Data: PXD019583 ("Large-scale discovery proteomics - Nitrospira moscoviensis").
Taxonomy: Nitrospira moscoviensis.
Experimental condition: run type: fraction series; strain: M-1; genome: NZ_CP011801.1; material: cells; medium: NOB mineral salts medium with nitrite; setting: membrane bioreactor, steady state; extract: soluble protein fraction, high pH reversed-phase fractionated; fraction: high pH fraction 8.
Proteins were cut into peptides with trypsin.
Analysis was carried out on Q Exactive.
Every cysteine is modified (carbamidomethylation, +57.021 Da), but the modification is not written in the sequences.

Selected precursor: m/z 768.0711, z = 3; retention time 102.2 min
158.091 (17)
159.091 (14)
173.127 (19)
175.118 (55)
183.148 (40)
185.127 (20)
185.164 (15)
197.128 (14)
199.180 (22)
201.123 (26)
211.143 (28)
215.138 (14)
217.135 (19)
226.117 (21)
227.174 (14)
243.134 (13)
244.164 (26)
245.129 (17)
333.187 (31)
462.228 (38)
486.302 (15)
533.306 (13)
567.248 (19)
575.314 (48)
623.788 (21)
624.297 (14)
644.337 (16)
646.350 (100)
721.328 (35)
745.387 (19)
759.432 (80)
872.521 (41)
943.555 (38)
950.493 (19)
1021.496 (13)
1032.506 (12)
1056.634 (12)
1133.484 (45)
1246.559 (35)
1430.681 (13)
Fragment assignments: y1 175.118, y3 333.187, y4 462.228, y5 575.314, y6 646.350, y7 759.432, y8 872.521, y9 943.555, y10 1056.634, b6 721.328, b10 1133.484, b10²⁺ 567.248, b11 1246.559, b11²⁺ 623.788, b13 1430.681, y1-NH3 158.091, int(LA) 185.127, int(LL-CO) 199.180, int(LE-CO) 215.138, int(LL) 227.174, int(LE) 243.134
Rank 1: GTYVHYPAEDLLAILALESAR
Chance of being right: 99%
Also possible: n/a
Modified residues: none
Chemical formula: C105H164N26O32
Calculated mass: 2301.2005 Da
Share of listed intensity explained: 66%
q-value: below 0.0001
Species: Nitrospira moscoviensis
Observed mass: 2301.191 Da